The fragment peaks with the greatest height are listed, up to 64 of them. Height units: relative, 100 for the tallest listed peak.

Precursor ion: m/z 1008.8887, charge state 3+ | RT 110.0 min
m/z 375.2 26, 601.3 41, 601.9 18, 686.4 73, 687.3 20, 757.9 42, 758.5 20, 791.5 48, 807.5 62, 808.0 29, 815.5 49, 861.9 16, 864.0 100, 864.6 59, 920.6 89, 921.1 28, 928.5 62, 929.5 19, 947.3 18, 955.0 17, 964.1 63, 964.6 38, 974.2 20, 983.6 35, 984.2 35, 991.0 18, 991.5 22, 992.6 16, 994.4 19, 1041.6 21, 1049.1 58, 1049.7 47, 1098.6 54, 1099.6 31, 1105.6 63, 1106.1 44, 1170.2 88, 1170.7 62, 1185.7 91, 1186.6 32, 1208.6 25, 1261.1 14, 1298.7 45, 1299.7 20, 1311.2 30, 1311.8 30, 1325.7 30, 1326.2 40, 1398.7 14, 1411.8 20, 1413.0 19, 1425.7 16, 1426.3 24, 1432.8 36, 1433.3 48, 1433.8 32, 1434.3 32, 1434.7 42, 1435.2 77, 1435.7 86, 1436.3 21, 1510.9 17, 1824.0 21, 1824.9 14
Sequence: [TMTpro]-VTPGSRPSDLAEVLLSGLLEPVDAER (0.99)
Formula: C126[13C]7H223N33[15N]2O44
Monoisotopic mass: 3023.6464 Da
Share of listed intensity explained: 56%
Cleavages seen: 14 of 25
Taxon: Streptomyces formicae
Precursor neutral mass: 3023.644 Da
Stretches of unproven order: P3-D9, L10-E12, P21-D23, A24-E25
Identified fragments:
375.2: y3
686.4: y6
815.5: y7
928.5: y8
1041.6: y9
1098.6: y10
1185.7: y11
1298.7: y12
1411.8: y13
1510.9: y14
1824.0: y17
1261.1: y24^2
1311.2: y25^2
601.3: b9^2
757.9: b12^2
807.5: b13^2
864.0: b14^2
920.6: b15^2
964.1: b16^2
1049.1: b18^2
1105.6: b19^2
1170.2: b20^2
1326.2: b23^2
1426.3: b25^2
955.0: b16-H2O^2
983.6: b17-H2O^2
687.3: y6 13C
929.5: y8 13C
1099.6: y10 13C
1186.6: y11 13C
1299.7: y12 13C
1824.9: y17 13C

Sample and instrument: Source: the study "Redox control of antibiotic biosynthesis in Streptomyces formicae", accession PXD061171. The sample was prepared from Streptomyces formicae. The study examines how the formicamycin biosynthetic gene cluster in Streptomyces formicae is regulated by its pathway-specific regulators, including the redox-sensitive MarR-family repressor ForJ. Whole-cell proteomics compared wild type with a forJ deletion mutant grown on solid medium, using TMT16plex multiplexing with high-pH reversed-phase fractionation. Experimental condition: material: whole-cell biomass; medium: SFM agar; time: 5 days growth. Enzyme: trypsin. Measured on Orbitrap Eclipse (CID). Fragments were measured at unit resolution, so match them within 0.5 m/z.